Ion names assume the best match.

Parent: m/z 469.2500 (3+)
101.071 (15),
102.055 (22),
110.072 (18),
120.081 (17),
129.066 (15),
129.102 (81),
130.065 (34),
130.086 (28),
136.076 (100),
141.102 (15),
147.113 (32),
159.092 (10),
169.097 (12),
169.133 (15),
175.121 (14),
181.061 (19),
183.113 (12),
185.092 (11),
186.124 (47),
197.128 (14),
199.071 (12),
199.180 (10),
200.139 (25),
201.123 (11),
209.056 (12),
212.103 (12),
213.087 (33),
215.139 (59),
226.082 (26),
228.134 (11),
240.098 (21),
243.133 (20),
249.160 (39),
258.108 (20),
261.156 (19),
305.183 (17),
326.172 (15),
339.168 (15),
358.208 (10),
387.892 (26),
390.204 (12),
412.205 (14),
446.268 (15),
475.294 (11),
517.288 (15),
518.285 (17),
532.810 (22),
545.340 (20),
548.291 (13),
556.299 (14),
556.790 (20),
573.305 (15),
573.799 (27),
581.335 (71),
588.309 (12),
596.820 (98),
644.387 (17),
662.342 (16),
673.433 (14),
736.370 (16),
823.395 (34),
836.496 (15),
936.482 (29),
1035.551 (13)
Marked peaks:
mz,ion
147.113,y1
261.156,y2
390.204,y3
518.285,y4
736.370,y6
823.395,y7
412.205,y7++
936.482,y8
1035.551,y9
243.133,b2
573.305,b10++
129.102,y1-H2O
130.086,y1-NH3
573.799,y10-NH3++
215.139,a2
101.071,Imm-Q
102.055,Imm-E
Rank 1: LEQVLSSMKENK
Estimated confidence: secure
Chemical formula: C59H104N16O21S
Error: -0.1 ppm
Bonds covered: 9 of 11
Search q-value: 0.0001
Protein: Isocitrate dehydrogenase [NAD] subunit, mitochondrial (Idh3b, Q91VA7)
Residues: 96-107
Protein's organism: Mus musculus
Observed mass: 1404.728 Da
Order not shown by the fragments: L1-E2, S7-M8

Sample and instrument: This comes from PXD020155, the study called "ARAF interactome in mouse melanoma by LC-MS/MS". The material is from Mus musculus. Conditions of this sample: strain: NRAS-mutated mouse melanoma cells; material: cultured melanoma cells; medium: HAM F-12 with 10% fetal bovine serum; extract: anti-ARAF immunoprecipitation, on-bead tryptic digest. Protease used: trypsin. Instrument used: Q Exactive HF-X. Fragmentation used: HCD.